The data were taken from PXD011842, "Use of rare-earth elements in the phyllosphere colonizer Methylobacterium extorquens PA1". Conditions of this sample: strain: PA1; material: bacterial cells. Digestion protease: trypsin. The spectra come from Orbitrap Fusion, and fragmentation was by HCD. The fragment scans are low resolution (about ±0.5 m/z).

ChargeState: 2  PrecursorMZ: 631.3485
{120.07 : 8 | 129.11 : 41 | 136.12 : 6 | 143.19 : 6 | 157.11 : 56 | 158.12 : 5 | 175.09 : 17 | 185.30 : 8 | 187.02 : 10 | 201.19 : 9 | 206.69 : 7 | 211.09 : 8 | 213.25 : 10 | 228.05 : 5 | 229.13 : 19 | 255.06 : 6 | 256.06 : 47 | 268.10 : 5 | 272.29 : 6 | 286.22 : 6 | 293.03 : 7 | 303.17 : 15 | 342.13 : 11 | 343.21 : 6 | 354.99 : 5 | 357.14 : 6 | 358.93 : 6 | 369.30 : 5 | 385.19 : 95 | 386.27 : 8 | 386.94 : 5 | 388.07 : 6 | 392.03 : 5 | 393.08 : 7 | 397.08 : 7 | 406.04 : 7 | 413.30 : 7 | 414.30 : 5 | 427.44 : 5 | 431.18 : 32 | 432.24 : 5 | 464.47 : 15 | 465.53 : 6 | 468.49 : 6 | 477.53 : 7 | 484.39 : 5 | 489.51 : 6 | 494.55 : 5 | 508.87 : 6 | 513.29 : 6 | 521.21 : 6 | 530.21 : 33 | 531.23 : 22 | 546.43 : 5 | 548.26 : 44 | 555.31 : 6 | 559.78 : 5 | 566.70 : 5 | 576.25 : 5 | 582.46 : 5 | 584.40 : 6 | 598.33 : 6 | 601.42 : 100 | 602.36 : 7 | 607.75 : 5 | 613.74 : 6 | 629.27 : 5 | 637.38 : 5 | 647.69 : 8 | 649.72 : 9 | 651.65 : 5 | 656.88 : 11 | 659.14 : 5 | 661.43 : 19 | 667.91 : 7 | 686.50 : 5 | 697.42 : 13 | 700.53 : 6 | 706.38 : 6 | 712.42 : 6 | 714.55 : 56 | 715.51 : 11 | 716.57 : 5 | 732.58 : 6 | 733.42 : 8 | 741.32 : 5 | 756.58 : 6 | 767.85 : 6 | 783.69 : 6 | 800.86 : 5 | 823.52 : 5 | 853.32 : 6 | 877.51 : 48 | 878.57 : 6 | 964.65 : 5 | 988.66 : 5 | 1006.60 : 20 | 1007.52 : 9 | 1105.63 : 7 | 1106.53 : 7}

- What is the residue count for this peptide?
  Residue count: 10.

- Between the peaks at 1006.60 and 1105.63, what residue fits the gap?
  Gap: 99.03 | Match: valine (V) | Residue mass: 99.07

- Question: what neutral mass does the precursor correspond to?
  Mass (neutral) 1260.682 Da, computed as (m/z − 1.00728) × 2.

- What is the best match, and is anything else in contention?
  [+43.0058]-IVEYLAVQQR (90%)

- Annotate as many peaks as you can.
  - 129.11: a1
- 136.12: immonium Y
- 157.11: b1
- 175.09: y1
- 256.06: b2
- 303.17: y2
- 357.14: a3
- 385.19: b3
- 386.27: b3 M+1
- 431.18: y3
- 432.24: y3 M+1
- 513.29: y4-NH3
- 530.21: y4 or b4-H2O
- 548.26: b4
- 601.42: y5
- 602.36: y5 M+1
- 661.43: b5
- 697.42: y6-NH3
- 714.55: y6
- 715.51: y6 M+1
- 877.51: y7
- 878.57: y7 M+1
- 1006.60: y8
- 1007.52: y8 M+1
- 1105.63: y9